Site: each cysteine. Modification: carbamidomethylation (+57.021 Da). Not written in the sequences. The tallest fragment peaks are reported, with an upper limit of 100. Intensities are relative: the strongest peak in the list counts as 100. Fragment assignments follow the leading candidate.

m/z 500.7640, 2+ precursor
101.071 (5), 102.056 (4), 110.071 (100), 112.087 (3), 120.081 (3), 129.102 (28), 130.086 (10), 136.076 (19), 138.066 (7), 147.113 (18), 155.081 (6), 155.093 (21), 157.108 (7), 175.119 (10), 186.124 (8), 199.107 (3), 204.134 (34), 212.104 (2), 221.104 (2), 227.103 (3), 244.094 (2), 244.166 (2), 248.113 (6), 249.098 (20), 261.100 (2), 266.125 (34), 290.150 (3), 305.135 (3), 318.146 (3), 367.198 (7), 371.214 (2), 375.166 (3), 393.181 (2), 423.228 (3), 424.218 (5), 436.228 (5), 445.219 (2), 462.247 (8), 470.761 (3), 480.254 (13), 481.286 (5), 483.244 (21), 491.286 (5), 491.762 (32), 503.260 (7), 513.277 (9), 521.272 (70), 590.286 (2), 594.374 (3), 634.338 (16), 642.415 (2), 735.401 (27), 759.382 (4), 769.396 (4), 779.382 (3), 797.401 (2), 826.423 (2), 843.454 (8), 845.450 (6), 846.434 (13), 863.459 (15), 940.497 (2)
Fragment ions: Imm-Q = 101.071 | Imm-H = 110.071 | y1-H2O = 129.102 | y1-NH3 = 130.086 | Imm-Y = 136.076 | y1 = 147.113 | PG internal = 155.081 | y2-H2O = 186.124 | y2 = 204.134 | b2-H2O = 248.113 | b2-NH3 = 249.098 | b2 = 266.125 | PGY internal = 318.146 | y3 = 367.198 | PGYG internal = 375.166 | y8-H2O++ = 423.228 | y4 = 424.218 | b4-H2O = 462.247 | b4 = 480.254 | prec-H2O++ = 491.762 | y5 = 521.272 | y7 = 735.401 | a7 = 769.396 | b7-H2O = 779.382 | b7 = 797.401 | y8-H2O = 845.450 | y8-NH3 = 846.434 | y8 = 863.459
Leading candidate: HQTLPGYGK [near certain, 99%]
Matched intensity: 74%
Backbone bonds with an ion: 7 of 8
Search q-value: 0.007
Source protein: Inner membrane complex protein 24 (BN1205_076000, B9PL40)
Observed mass: 999.513 Da
Specificity: one end was not made by the enzyme
Order not shown by the fragments: T3-L4

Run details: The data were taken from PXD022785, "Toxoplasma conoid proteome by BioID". Sample: Toxoplasma gondii RH. Recorded for this sample: strain: RH Δku80 TATi; material: tachyzoites; treatment: biotin; dose: 150 µM; time: 24 h; medium: ED1 medium in human foreskin fibroblasts; extract: streptavidin pulldown. enzyme=trypsin. Instrument | Q Exactive.